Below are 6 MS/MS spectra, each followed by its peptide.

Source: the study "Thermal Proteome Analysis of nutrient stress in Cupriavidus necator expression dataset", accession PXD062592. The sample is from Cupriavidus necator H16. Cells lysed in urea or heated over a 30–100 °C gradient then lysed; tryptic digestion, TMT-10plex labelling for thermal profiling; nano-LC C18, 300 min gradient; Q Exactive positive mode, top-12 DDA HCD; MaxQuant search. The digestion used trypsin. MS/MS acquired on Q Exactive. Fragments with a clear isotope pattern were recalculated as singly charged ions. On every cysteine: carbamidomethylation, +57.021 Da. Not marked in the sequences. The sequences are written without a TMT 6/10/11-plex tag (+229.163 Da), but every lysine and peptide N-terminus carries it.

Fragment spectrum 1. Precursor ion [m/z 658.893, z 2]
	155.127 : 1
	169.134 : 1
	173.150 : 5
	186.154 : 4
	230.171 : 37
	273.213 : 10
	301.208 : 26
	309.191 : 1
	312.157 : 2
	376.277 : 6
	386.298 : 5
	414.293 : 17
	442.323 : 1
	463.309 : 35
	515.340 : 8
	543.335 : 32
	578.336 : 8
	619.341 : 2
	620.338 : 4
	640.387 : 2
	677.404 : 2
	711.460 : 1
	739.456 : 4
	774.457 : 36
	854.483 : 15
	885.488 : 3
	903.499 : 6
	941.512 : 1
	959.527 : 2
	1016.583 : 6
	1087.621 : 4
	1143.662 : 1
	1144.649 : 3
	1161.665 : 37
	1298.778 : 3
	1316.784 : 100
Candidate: ALEPVDSK
Assignment confidence: very high, 99%
Share of listed intensity explained: 84%
Bond coverage: 7 of 7
Marked peaks:
	155.127 : 1 [unknown]
	169.134 : 1 [unknown]
	173.150 : 5 [unknown]
	186.154 : 4 [unknown]
	230.171 : 37 [intact tag]
	273.213 : 10 [a1]
	301.208 : 26 [b1]
	309.191 : 1 [unknown]
	312.157 : 2 [int(PVD)]
	376.277 : 6 [y1]
	386.298 : 5 [a2]
	414.293 : 17 [b2]
	442.323 : 1 [unknown]
	463.309 : 35 [y2]
	515.340 : 8 [a3]
	543.335 : 32 [b3]
	578.336 : 8 [y3]
	619.341 : 2 [unknown]
	620.338 : 4 [unknown]
	640.387 : 2 [b4]
	677.404 : 2 [y4]
	711.460 : 1 [a5]
	739.456 : 4 [b5]
	774.457 : 36 [y5]
	854.483 : 15 [b6]
	885.488 : 3 [y6-H2O]
	903.499 : 6 [y6]
	941.512 : 1 [b7]
	959.527 : 2 [unknown]
	1016.583 : 6 [y7]
	1087.621 : 4 [unknown]
	1143.662 : 1 [unknown]
	1144.649 : 3 [unknown]
	1161.665 : 37 [unknown]
	1298.778 : 3 [unknown]
	1316.784 : 100 [precursor]

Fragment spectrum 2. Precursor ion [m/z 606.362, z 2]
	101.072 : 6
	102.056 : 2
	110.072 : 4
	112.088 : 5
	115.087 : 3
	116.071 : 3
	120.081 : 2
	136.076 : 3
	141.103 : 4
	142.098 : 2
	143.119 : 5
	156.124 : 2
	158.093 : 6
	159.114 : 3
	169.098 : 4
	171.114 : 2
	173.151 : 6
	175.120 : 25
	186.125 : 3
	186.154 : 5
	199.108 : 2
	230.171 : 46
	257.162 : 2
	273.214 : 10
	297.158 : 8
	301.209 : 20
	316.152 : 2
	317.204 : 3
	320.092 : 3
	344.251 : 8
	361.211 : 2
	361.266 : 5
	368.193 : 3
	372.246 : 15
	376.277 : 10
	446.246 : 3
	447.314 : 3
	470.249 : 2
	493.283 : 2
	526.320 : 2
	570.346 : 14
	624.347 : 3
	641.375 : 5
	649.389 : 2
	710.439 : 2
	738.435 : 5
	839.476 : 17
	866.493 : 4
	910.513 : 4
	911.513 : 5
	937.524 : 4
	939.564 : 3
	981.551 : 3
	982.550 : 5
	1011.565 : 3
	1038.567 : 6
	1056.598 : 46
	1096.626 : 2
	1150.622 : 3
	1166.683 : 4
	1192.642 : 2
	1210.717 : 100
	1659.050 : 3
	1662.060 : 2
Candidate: AAPTPAQAVR via the M+1 peak
Assignment confidence: very high, 99%
Share of listed intensity explained: 65%
Bond coverage: 7 of 9
Marked peaks:
	101.072 : 6 [imm. Q]
	102.056 : 2 [unknown]
	110.072 : 4 [unknown]
	112.088 : 5 [imm. R-NH3]
	115.087 : 3 [unknown]
	116.071 : 3 [unknown]
	120.081 : 2 [unknown]
	136.076 : 3 [unknown]
	141.103 : 4 [unknown]
	142.098 : 2 [unknown]
	143.119 : 5 [unknown]
	156.124 : 2 [unknown]
	158.093 : 6 [y1-NH3]
	159.114 : 3 [unknown]
	169.098 : 4 [unknown]
	171.114 : 2 [unknown]
	173.151 : 6 [unknown]
	175.120 : 25 [y1]
	186.125 : 3 [unknown]
	186.154 : 5 [unknown]
	199.108 : 2 [unknown]
	230.171 : 46 [intact tag]
	257.162 : 2 [y2-NH3]
	273.214 : 10 [a1]
	297.158 : 8 [int(PAQ)]
	301.209 : 20 [b1]
	316.152 : 2 [unknown]
	317.204 : 3 [unknown]
	320.092 : 3 [unknown]
	344.251 : 8 [a2]
	361.211 : 2 [unknown]
	361.266 : 5 [unknown]
	368.193 : 3 [int(PAQA)]
	372.246 : 15 [b2]
	376.277 : 10 [unknown]
	446.246 : 3 [unknown]
	447.314 : 3 [unknown]
	470.249 : 2 [unknown]
	493.283 : 2 [unknown]
	526.320 : 2 [unknown]
	570.346 : 14 [b4]
	624.347 : 3 [y6-NH3]
	641.375 : 5 [y6]
	649.389 : 2 [b5-H2O]
	710.439 : 2 [a6]
	738.435 : 5 [b6]
	839.476 : 17 [y8]
	866.493 : 4 [b7]
	910.513 : 4 [y9]
	911.513 : 5 [y9 iso1]
	937.524 : 4 [b8]
	939.564 : 3 [unknown]
	981.551 : 3 [unknown]
	982.550 : 5 [unknown]
	1011.565 : 3 [unknown]
	1038.567 : 6 [unknown]
	1056.598 : 46 [unknown]
	1096.626 : 2 [unknown]
	1150.622 : 3 [unknown]
	1166.683 : 4 [unknown]
	1192.642 : 2 [unknown]
	1210.717 : 100 [precursor]
	1659.050 : 3 [unknown]
	1662.060 : 2 [unknown]

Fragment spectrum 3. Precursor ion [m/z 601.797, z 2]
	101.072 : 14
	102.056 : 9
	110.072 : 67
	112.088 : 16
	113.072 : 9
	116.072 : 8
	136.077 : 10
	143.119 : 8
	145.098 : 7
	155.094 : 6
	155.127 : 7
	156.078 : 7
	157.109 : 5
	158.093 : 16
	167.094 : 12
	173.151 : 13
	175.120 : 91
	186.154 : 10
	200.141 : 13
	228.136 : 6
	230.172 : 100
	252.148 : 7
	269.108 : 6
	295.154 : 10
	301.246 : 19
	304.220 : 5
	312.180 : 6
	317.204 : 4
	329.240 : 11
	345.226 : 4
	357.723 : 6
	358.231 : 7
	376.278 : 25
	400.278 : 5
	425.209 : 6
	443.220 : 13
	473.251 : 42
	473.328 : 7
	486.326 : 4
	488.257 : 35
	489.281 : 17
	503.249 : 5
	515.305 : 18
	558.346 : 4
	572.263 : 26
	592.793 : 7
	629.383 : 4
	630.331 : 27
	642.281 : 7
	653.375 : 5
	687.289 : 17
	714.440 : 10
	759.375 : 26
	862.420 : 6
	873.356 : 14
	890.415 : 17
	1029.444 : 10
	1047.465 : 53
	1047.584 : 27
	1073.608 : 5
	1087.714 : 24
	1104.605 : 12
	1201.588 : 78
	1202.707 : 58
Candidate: VADDEMHR via the M+1 peak
Assignment confidence: very high, 99%
Share of listed intensity explained: 53%
Bond coverage: 7 of 7
Marked peaks:
	101.072 : 14 [unknown]
	102.056 : 9 [imm. E]
	110.072 : 67 [imm. H]
	112.088 : 16 [imm. R-NH3]
	113.072 : 9 [unknown]
	116.072 : 8 [unknown]
	136.077 : 10 [unknown]
	143.119 : 8 [unknown]
	145.098 : 7 [unknown]
	155.094 : 6 [unknown]
	155.127 : 7 [unknown]
	156.078 : 7 [unknown]
	157.109 : 5 [y1-H2O]
	158.093 : 16 [y1-NH3]
	167.094 : 12 [unknown]
	173.151 : 13 [unknown]
	175.120 : 91 [y1]
	186.154 : 10 [unknown]
	200.141 : 13 [unknown]
	228.136 : 6 [unknown]
	230.172 : 100 [intact tag]
	252.148 : 7 [unknown]
	269.108 : 6 [unknown]
	295.154 : 10 [y2-NH3]
	301.246 : 19 [a1]
	304.220 : 5 [unknown]
	312.180 : 6 [y2]
	317.204 : 4 [unknown]
	329.240 : 11 [b1]
	345.226 : 4 [unknown]
	357.723 : 6 [unknown]
	358.231 : 7 [unknown]
	376.278 : 25 [unknown]
	400.278 : 5 [b2]
	425.209 : 6 [y3-H2O]
	443.220 : 13 [y3]
	473.251 : 42 [unknown]
	473.328 : 7 [unknown]
	486.326 : 4 [unknown]
	488.257 : 35 [unknown]
	489.281 : 17 [unknown]
	503.249 : 5 [unknown]
	515.305 : 18 [b3]
	558.346 : 4 [unknown]
	572.263 : 26 [y4]
	592.793 : 7 [unknown]
	629.383 : 4 [unknown]
	630.331 : 27 [b4]
	642.281 : 7 [unknown]
	653.375 : 5 [unknown]
	687.289 : 17 [y5]
	714.440 : 10 [unknown]
	759.375 : 26 [b5]
	862.420 : 6 [a6]
	873.356 : 14 [y7]
	890.415 : 17 [b6]
	1029.444 : 10 [unknown]
	1047.465 : 53 [unknown]
	1047.584 : 27 [unknown]
	1073.608 : 5 [unknown]
	1087.714 : 24 [unknown]
	1104.605 : 12 [unknown]
	1201.588 : 78 [precursor]
	1202.707 : 58 [unknown]

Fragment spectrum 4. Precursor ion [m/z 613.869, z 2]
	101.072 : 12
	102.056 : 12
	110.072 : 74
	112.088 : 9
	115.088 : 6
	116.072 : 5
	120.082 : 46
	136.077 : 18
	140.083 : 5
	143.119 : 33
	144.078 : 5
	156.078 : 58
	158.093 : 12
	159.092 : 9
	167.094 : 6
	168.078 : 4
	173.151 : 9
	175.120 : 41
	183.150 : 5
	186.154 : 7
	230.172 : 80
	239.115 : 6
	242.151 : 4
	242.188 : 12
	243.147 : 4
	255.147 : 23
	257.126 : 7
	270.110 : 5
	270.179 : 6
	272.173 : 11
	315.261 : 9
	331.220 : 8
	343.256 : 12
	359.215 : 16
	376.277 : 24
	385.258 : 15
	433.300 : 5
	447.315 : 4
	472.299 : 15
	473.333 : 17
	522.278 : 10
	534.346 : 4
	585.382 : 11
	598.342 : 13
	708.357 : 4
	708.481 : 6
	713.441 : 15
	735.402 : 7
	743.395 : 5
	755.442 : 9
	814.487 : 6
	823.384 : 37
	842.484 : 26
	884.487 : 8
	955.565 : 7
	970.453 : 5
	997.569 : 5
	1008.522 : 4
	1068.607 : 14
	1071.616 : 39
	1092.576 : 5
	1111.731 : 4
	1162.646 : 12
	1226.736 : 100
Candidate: LELQQ(+0.98)LPR
Assignment confidence: very high, 98%
Share of listed intensity explained: 43%
Bond coverage: 7 of 7
Marked peaks:
	101.072 : 12 [imm. Q]
	102.056 : 12 [imm. E]
	110.072 : 74 [unknown]
	112.088 : 9 [imm. R-NH3]
	115.088 : 6 [unknown]
	116.072 : 5 [unknown]
	120.082 : 46 [unknown]
	136.077 : 18 [unknown]
	140.083 : 5 [unknown]
	143.119 : 33 [unknown]
	144.078 : 5 [unknown]
	156.078 : 58 [unknown]
	158.093 : 12 [y1-NH3]
	159.092 : 9 [unknown]
	167.094 : 6 [unknown]
	168.078 : 4 [unknown]
	173.151 : 9 [unknown]
	175.120 : 41 [y1]
	183.150 : 5 [unknown]
	186.154 : 7 [unknown]
	230.172 : 80 [intact tag]
	239.115 : 6 [unknown]
	242.151 : 4 [unknown]
	242.188 : 12 [unknown]
	243.147 : 4 [unknown]
	255.147 : 23 [y2-NH3]
	257.126 : 7 [unknown]
	270.110 : 5 [unknown]
	270.179 : 6 [unknown]
	272.173 : 11 [y2]
	315.261 : 9 [a1]
	331.220 : 8 [unknown]
	343.256 : 12 [b1]
	359.215 : 16 [unknown]
	376.277 : 24 [unknown]
	385.258 : 15 [y3]
	433.300 : 5 [unknown]
	447.315 : 4 [unknown]
	472.299 : 15 [b2]
	473.333 : 17 [unknown]
	522.278 : 10 [unknown]
	534.346 : 4 [unknown]
	585.382 : 11 [b3]
	598.342 : 13 [unknown]
	708.357 : 4 [unknown]
	708.481 : 6 [unknown]
	713.441 : 15 [b4]
	735.402 : 7 [unknown]
	743.395 : 5 [unknown]
	755.442 : 9 [y6]
	814.487 : 6 [a5]
	823.384 : 37 [unknown]
	842.484 : 26 [b5]
	884.487 : 8 [y7]
	955.565 : 7 [b6]
	970.453 : 5 [unknown]
	997.569 : 5 [unknown]
	1008.522 : 4 [unknown]
	1068.607 : 14 [unknown]
	1071.616 : 39 [unknown]
	1092.576 : 5 [unknown]
	1111.731 : 4 [unknown]
	1162.646 : 12 [unknown]
	1226.736 : 100 [precursor]

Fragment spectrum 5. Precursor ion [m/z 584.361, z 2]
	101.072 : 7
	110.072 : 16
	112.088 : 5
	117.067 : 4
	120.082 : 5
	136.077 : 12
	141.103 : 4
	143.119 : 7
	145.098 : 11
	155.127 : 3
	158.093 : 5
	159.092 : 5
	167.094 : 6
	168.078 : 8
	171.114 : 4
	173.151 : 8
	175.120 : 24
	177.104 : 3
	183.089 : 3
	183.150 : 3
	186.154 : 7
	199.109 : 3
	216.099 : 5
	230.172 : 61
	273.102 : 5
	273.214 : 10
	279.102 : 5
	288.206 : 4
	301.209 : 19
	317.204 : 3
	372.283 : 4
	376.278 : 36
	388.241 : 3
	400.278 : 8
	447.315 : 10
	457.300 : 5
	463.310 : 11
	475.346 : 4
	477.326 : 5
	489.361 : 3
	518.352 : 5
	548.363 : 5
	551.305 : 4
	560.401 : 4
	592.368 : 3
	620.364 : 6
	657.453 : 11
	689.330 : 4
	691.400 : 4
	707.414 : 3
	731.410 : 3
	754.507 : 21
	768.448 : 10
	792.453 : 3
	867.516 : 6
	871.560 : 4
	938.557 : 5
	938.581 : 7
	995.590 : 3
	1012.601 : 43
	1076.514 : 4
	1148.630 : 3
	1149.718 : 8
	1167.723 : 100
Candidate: AVGYATK
Assignment confidence: very high, 99%
Share of listed intensity explained: 48%
Bond coverage: 6 of 6
Marked peaks:
	101.072 : 7 [unknown]
	110.072 : 16 [unknown]
	112.088 : 5 [unknown]
	117.067 : 4 [unknown]
	120.082 : 5 [unknown]
	136.077 : 12 [imm. Y]
	141.103 : 4 [unknown]
	143.119 : 7 [unknown]
	145.098 : 11 [unknown]
	155.127 : 3 [unknown]
	158.093 : 5 [unknown]
	159.092 : 5 [unknown]
	167.094 : 6 [unknown]
	168.078 : 8 [unknown]
	171.114 : 4 [unknown]
	173.151 : 8 [unknown]
	175.120 : 24 [unknown]
	177.104 : 3 [unknown]
	183.089 : 3 [unknown]
	183.150 : 3 [unknown]
	186.154 : 7 [unknown]
	199.109 : 3 [unknown]
	216.099 : 5 [unknown]
	230.172 : 61 [intact tag]
	273.102 : 5 [unknown]
	273.214 : 10 [a1]
	279.102 : 5 [unknown]
	288.206 : 4 [unknown]
	301.209 : 19 [b1]
	317.204 : 3 [unknown]
	372.283 : 4 [a2]
	376.278 : 36 [y1]
	388.241 : 3 [unknown]
	400.278 : 8 [b2]
	447.315 : 10 [unknown]
	457.300 : 5 [b3]
	463.310 : 11 [unknown]
	475.346 : 4 [unknown]
	477.326 : 5 [y2]
	489.361 : 3 [unknown]
	518.352 : 5 [unknown]
	548.363 : 5 [y3]
	551.305 : 4 [unknown]
	560.401 : 4 [unknown]
	592.368 : 3 [a4]
	620.364 : 6 [b4]
	657.453 : 11 [unknown]
	689.330 : 4 [unknown]
	691.400 : 4 [b5]
	707.414 : 3 [unknown]
	731.410 : 3 [unknown]
	754.507 : 21 [unknown]
	768.448 : 10 [y5]
	792.453 : 3 [b6]
	867.516 : 6 [y6]
	871.560 : 4 [unknown]
	938.557 : 5 [unknown]
	938.581 : 7 [unknown]
	995.590 : 3 [unknown]
	1012.601 : 43 [unknown]
	1076.514 : 4 [unknown]
	1148.630 : 3 [unknown]
	1149.718 : 8 [unknown]
	1167.723 : 100 [precursor]

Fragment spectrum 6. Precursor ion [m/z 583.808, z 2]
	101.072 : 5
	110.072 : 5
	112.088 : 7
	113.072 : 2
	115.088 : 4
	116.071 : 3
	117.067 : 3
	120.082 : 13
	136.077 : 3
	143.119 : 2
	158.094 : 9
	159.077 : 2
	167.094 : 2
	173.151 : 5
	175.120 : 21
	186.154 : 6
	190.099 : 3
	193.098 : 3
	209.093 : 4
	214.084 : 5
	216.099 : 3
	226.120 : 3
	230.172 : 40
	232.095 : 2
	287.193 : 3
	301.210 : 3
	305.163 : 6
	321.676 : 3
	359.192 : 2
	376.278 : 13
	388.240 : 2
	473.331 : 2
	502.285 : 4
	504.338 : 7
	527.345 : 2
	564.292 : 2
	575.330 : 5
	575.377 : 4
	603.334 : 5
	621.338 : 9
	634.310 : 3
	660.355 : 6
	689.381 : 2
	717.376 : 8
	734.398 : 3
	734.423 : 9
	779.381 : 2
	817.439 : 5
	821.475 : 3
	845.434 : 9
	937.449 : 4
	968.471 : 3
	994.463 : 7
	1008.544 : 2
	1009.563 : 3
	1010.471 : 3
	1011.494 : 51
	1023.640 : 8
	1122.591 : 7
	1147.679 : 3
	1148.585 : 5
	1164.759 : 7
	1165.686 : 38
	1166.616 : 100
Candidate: GTNTGGQFR
Assignment confidence: very high, 99%
Share of listed intensity explained: 48%
Bond coverage: 8 of 8
Marked peaks:
	101.072 : 5 [imm. Q]
	110.072 : 5 [unknown]
	112.088 : 7 [imm. R-NH3]
	113.072 : 2 [unknown]
	115.088 : 4 [unknown]
	116.071 : 3 [unknown]
	117.067 : 3 [unknown]
	120.082 : 13 [imm. F]
	136.077 : 3 [unknown]
	143.119 : 2 [unknown]
	158.094 : 9 [y1-NH3]
	159.077 : 2 [unknown]
	167.094 : 2 [unknown]
	173.151 : 5 [unknown]
	175.120 : 21 [y1]
	186.154 : 6 [unknown]
	190.099 : 3 [unknown]
	193.098 : 3 [unknown]
	209.093 : 4 [unknown]
	214.084 : 5 [unknown]
	216.099 : 3 [unknown]
	226.120 : 3 [unknown]
	230.172 : 40 [intact tag]
	232.095 : 2 [unknown]
	287.193 : 3 [b1]
	301.210 : 3 [unknown]
	305.163 : 6 [y2-NH3]
	321.676 : 3 [unknown]
	359.192 : 2 [unknown]
	376.278 : 13 [unknown]
	388.240 : 2 [b2]
	473.331 : 2 [unknown]
	502.285 : 4 [b3]
	504.338 : 7 [unknown]
	527.345 : 2 [unknown]
	564.292 : 2 [y5]
	575.330 : 5 [unknown]
	575.377 : 4 [unknown]
	603.334 : 5 [b4]
	621.338 : 9 [unknown]
	634.310 : 3 [unknown]
	660.355 : 6 [b5]
	689.381 : 2 [a6]
	717.376 : 8 [b6]
	734.398 : 3 [unknown]
	734.423 : 9 [unknown]
	779.381 : 2 [y7]
	817.439 : 5 [a7]
	821.475 : 3 [unknown]
	845.434 : 9 [b7]
	937.449 : 4 [unknown]
	968.471 : 3 [unknown]
	994.463 : 7 [unknown]
	1008.544 : 2 [unknown]
	1009.563 : 3 [unknown]
	1010.471 : 3 [unknown]
	1011.494 : 51 [unknown]
	1023.640 : 8 [unknown]
	1122.591 : 7 [unknown]
	1147.679 : 3 [unknown]
	1148.585 : 5 [unknown]
	1164.759 : 7 [unknown]
	1165.686 : 38 [unknown]
	1166.616 : 100 [precursor]